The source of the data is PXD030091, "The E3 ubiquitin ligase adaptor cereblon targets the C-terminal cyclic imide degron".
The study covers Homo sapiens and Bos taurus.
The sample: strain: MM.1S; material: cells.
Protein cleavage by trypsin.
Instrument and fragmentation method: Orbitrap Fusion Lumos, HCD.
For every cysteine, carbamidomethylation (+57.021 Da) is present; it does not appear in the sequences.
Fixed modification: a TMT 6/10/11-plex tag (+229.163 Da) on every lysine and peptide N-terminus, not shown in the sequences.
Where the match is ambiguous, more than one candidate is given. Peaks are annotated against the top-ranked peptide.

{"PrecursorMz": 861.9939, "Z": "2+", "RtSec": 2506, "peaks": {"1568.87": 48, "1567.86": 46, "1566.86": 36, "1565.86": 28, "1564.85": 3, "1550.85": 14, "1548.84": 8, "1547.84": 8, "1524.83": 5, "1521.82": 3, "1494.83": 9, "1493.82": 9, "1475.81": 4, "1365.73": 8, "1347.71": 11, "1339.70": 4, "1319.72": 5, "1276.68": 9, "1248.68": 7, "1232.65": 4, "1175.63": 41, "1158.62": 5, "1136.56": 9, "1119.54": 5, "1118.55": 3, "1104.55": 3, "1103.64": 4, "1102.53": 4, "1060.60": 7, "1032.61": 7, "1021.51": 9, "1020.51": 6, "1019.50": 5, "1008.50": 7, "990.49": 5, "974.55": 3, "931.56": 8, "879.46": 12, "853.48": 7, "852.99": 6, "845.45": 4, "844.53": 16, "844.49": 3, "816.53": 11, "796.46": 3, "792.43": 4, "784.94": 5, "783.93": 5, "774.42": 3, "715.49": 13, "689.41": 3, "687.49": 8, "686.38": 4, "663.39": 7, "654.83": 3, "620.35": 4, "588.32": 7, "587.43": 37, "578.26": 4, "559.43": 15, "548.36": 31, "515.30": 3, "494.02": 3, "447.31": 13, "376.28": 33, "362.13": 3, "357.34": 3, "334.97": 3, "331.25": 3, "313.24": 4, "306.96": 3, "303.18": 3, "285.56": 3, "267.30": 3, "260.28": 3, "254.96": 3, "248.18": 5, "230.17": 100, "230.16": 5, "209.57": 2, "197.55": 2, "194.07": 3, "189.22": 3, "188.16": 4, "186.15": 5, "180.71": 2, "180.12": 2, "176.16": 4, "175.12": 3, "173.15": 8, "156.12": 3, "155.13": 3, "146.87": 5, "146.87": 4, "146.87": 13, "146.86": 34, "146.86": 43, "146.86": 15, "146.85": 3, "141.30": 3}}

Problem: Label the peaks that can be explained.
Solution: 376.28: y(1) +K, 447.31: y(2) +A, 548.36: y(3) +T, 663.39: y(4) +D, 792.43: y(5) +E, 879.46: y(6) +S, 1008.50: y(7) +E, 1136.56: y(8) +Q, 587.43: b(1) +K, 715.49: b(2) +Q, 844.53: b(3) +E, 931.56: b(4) +S, 1060.60: b(5) +E, 1175.63: b(6) +D, 588.32: b(6) 2+, 1276.68: b(7) +T, 1347.71: b(8) +A, 774.42: y(5)-H2O, 990.49: y(7)-H2O, 1118.55: y(8)-H2O, 1119.54: y(8)-NH3, 559.43: a(1), 687.49: a(2), 816.53: a(3), 1032.61: a(5), 1248.68: a(7), 1319.72: a(8), 852.99: precursor-H2O 2+, 853.48: precursor-NH3 2+, 230.17: intact tag

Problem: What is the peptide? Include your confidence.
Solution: KQESEDTAK (prob. 0.99)

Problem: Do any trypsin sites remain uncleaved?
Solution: 1 in total, after K1.

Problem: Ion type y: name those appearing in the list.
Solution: y1, y2, y3, y4, y5, y6, y7 and y8.